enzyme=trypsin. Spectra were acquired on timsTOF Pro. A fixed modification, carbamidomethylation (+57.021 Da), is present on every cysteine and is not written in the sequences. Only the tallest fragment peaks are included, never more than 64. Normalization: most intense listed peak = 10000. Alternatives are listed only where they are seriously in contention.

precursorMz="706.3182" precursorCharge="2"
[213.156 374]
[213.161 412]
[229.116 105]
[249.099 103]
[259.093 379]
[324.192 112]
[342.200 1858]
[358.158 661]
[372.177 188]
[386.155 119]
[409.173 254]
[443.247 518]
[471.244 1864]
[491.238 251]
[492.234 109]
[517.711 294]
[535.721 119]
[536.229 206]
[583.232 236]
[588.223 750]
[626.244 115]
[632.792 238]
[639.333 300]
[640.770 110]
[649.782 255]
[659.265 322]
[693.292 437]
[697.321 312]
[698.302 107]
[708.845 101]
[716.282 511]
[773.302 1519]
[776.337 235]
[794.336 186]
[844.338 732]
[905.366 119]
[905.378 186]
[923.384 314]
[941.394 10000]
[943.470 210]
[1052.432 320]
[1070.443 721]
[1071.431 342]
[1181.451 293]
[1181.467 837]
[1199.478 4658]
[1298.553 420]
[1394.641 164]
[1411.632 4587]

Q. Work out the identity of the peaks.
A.
  588.22 y5
  659.27 y6 +A
  716.28 y7 +G
  773.30 y8 +G
  844.34 y9 +A
  941.39 y10 +P
  1070.44 y11 +E
  535.72 y11 2+
  1199.48 y12 +E
  1298.55 y13 +V
  649.78 y13 2+
  213.16 b2 +IV
  342.20 b3 +E
  471.24 b4 +E
  639.33 b6 +PA
  632.79 b13 2+
  923.38 y10-H2O
  1052.43 y11-H2O
  1181.47 y12-H2O
  640.77 y13-H2O 2+
  324.19 b3-H2O
  943.47 b10-H2O
  443.25 a4
  697.32 parent-H2O 2+
  1411.63 parent
  229.12 VE internal
  259.09 EE internal
  358.16 VEE internal
  491.24 PAGGAH internal

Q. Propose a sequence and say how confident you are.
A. IVEEPAGGAHSDTE (prob. 99%)

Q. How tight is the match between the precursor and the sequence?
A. Calculation gives m/z 706.3204, hence an error of -3.2 ppm.

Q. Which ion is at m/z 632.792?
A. The peak at m/z 632.792 is the ion b13 2+, which here means the first 13 residues (IVEEPAGGAHSDT), charge 2+.

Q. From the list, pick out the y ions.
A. y5, y6, y7, y8, y9, y10, y11, y12 and y13.